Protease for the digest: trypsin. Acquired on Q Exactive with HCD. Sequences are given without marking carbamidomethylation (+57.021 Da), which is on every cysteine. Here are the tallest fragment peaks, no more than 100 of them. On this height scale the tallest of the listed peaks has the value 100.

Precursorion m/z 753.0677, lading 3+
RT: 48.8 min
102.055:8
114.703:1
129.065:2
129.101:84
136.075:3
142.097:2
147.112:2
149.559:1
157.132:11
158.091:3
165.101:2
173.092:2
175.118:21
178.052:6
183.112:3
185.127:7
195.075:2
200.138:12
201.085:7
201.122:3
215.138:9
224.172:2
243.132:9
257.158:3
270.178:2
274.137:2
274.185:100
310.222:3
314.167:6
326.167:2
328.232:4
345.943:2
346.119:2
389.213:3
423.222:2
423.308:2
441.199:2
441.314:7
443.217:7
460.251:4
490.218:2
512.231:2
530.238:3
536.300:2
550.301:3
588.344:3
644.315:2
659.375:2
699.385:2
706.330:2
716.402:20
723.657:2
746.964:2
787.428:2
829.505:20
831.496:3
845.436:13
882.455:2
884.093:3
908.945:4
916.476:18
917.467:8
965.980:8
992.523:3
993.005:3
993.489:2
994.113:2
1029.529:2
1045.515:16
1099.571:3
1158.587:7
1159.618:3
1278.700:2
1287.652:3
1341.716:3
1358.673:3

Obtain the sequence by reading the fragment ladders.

The uncharged mass of the precursor at m/z 753.0677 (3+) is 2256.181 Da.

y series, read from the C-terminus, beginning at water plus a proton (19.018):
y1 175.118: +156.100 = R
y2 274.185: +99.067 = V
y3 389.213: +115.028 = D
y4 460.251: +71.038 = A
y5 588.344: +128.093 = K
y6 659.375: +71.031 = A
y7 716.402: +57.027 = G
y8 845.436: +129.034 = E
y9 916.476: +71.040 = A
y10 1045.515: +129.039 = E
y11 1158.587: +113.072 = L/I
y13 1358.673: +200.086 = possibly A + E (order not shown)
What remains between the final y ion and the whole peptide (MH+)? 898.52 = a stretch that the mass alone does not identify

From a start of one proton (1.007), the b ions read from the N-terminal end:
b2 200.138: +199.131 = possibly A + K (order not shown)
b3 328.232: +128.094 = K
b4 441.314: +113.082 = L/I
b? 1341.716: +900.402 = a stretch that the mass alone does not identify

The complement of y 1358.673 lies 458.21 from b 441.314: a stretch that the mass alone does not identify

These singly charged ions give only part of the sequence: {199.131}KL{458.21}{200.086}LEAEGAKADVR. Leu and Ile weigh the same, so both are written L.

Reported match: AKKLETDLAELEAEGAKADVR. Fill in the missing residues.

AK weighs 199.132, for the gap of 199.131.
ETDL weighs 458.201, for the gap of 458.21.
AE weighs 200.080, for the gap of 200.086.
The whole peptide comes to 2256.196 Da, against 2256.181 measured.

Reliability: confident, 99%
Peak annotations:
175.118: y1 +R
274.185: y2 +V
389.213: y3 +D
460.251: y4 +A
588.344: y5 +K
659.375: y6 +A
716.402: y7 +G
845.436: y8 +E
423.222: y8++
916.476: y9 +A
1045.515: y10 +E
1158.587: y11 +L
1287.652: y12 +E
644.315: y12++
1358.673: y13 +A
908.945: y17++
1029.529: y19++ +KL
200.138: b2 +AK
328.232: b3 +K
441.314: b4 +L
1099.571: b10
550.301: b10++
1341.716: b12 +LE
992.523: b19++
158.091: y1-NH3
257.158: y2-NH3
443.217: y4-NH3
699.385: y7-NH3
183.112: b2-NH3
310.222: b3-H2O
423.308: b4-H2O
129.065: internal GA
157.132: internal LA-CO
173.092: internal AE-CO
185.127: internal LA
201.085: internal AE
215.138: internal LE-CO
243.132: internal LE
314.167: internal LAE
102.055: Imm-E